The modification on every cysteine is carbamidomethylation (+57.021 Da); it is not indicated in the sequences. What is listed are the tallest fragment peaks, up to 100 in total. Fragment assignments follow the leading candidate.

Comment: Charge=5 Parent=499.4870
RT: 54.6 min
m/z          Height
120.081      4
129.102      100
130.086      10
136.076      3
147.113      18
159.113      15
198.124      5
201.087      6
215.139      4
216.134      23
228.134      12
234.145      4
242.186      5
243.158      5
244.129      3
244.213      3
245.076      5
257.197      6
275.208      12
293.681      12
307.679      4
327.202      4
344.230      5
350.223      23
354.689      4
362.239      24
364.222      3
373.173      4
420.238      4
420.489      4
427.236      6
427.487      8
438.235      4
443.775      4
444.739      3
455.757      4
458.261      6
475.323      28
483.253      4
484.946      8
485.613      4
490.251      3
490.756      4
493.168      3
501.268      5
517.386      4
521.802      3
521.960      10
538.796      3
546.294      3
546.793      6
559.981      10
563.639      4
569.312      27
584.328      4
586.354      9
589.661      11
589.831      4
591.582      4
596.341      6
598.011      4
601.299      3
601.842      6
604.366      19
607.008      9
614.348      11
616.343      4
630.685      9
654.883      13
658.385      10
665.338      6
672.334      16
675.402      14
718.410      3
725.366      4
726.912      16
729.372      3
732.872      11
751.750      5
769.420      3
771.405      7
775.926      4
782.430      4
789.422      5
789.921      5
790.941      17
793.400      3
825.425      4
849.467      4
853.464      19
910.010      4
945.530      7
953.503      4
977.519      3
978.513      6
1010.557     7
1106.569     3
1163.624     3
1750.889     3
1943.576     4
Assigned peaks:
147.113  y(1) +K
275.208  y(2) +K
362.239  y(3) +S
475.323  y(4) +L
159.113  y(4)(3+)
604.366  y(5) +E
675.402  y(6) +A
601.842  y(10)(2+)
658.385  y(11)(2+) +I
726.912  y(12)(2+) +H
484.946  y(12)(3+)
790.941  y(13)(2+) +Q
589.661  y(15)(3+) +SV
242.186  b(2) +LK
243.158  b(4)(2+) +KD
614.348  b(5) +E
307.679  b(5)(2+)
364.222  b(6)(2+) +I
589.831  b(10)(2+)
853.464  b(14)(2+)
569.312  b(14)(3+)
910.010  b(15)(2+) +L
607.008  b(15)(3+)
945.530  b(16)(2+) +A
630.685  b(16)(3+)
129.102  y(1)-H2O
130.086  y(1)-NH3
257.197  y(2)-H2O
344.230  y(3)-H2O
586.354  y(5)-H2O
293.681  y(5)-H2O(2+)
782.430  y(13)-NH3(2+)
596.341  b(5)-H2O
198.124  internal-SK-H2O
201.087  internal-AE
216.134  internal-SK
228.134  internal-VQ
244.129  internal-KD
245.076  internal-DE
373.173  internal-KDE
458.261  internal-ELSK
501.268  internal-KKDE
Leading candidate: LKKDEISVQHIREELAELSKK
Confidence in the match: very high
Precursor error: +1.0 ppm | Share of listed intensity explained: 64% | Bonds covered: 15 of 20 | Species: Homo sapiens | Precursor neutral mass: 2492.399 Da | Stretches of unproven order: L1-K2, K3-D4, S7-V8, R12-E14

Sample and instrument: organism=Homo sapiens. The sample: clinical group: histologically normal; time: fetal; material: ovary; extract: basic reversed-phase peptide fractionation; method: basic reversed-phase fractionation, LTQ Orbitrap Elite; fraction: 23. The sample was digested using trypsin. Fragmentation mode: HCD.